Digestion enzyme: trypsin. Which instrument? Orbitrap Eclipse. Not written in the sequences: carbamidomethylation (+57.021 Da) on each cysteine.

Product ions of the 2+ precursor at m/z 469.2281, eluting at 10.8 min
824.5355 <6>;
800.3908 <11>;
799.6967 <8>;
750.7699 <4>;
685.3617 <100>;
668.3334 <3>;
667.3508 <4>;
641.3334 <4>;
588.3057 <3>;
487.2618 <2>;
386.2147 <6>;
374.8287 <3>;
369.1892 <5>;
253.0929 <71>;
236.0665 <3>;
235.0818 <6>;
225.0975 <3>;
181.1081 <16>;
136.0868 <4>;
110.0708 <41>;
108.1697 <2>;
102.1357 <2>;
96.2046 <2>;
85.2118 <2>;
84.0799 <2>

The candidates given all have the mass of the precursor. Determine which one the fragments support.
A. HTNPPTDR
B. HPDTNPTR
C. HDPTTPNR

Best fit: C

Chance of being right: 99%
Assigned peaks: {"immonium H": 110.0708, "a(2)": 225.0975, "b(2)-H2O": 235.0818, "b(2)": 253.0929, "y(3)-NH3": 369.1892, "y(3)": 386.2147, "y(4)": 487.2618, "y(5)": 588.3057, "y(6)-H2O": 667.3508, "y(6)-NH3": 668.3334, "y(6)": 685.3617, "y(7)": 800.3908}